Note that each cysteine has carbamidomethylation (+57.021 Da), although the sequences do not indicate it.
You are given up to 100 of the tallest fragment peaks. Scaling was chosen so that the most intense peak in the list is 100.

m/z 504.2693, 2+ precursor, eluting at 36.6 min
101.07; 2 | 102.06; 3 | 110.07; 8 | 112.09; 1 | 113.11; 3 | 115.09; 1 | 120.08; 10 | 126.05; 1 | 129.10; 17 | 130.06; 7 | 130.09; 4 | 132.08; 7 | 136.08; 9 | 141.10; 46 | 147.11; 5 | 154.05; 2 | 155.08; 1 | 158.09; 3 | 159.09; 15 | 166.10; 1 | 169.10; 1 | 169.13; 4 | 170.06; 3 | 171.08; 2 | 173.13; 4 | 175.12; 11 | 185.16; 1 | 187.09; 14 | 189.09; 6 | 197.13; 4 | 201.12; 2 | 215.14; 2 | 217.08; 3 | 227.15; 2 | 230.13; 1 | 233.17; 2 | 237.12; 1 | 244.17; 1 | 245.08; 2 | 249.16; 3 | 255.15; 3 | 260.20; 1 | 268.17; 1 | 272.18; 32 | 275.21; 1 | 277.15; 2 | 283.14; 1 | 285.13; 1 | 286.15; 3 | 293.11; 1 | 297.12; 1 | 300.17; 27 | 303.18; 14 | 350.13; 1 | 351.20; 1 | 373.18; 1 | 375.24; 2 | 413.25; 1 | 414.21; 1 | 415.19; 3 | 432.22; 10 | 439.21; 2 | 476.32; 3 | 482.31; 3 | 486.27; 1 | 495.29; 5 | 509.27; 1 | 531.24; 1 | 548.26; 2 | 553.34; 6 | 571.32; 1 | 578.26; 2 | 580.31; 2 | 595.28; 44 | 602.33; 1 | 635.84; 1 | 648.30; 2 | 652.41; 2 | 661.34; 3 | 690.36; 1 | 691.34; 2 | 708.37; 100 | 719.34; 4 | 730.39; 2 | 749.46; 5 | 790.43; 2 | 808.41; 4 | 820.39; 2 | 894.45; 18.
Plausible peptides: {"LWLYEGAR": "99%"}
Mods: none | Formula: C48H70N12O12 | Share of listed intensity explained: 56% | Backbone bonds with an ion: 6 of 7 | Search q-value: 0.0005 | From protein: Carnitine O-palmitoyltransferase 1, muscle isoform (CPT1B, Q92523) | Location: 346-353 | Organism: Homo sapiens | Observed mass: 1006.524 Da | Residues the ladder does not order: G6-A7
Matched peaks:
immonium E: 102.06
immonium R-NH3: 112.09
immonium Y: 136.08
y1-NH3: 158.09
immonium W: 159.09
y1: 175.12
internal-LY-CO: 249.16
a2: 272.18
internal-LY: 277.15
y3-NH3: 286.15
internal-YE: 293.11
b2: 300.17
y3: 303.18
internal-YEG: 350.13
b3: 413.25
y4-H2O: 414.21
y4-NH3: 415.19
y4: 432.22
y7-NH3^2+: 439.21
y5-NH3: 578.26
y5: 595.28
y6-H2O: 690.36
y6-NH3: 691.34
y6: 708.37
y7: 894.45

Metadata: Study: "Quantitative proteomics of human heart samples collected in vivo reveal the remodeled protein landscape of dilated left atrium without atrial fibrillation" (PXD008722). This one is from Homo sapiens. Recorded for this sample: material: right atrium biopsy; clinical group: mitral valve regurgitation; fraction: 5. The peptides result from digestion with trypsin. Instrument used: Q Exactive. Fragmentation used: HCD.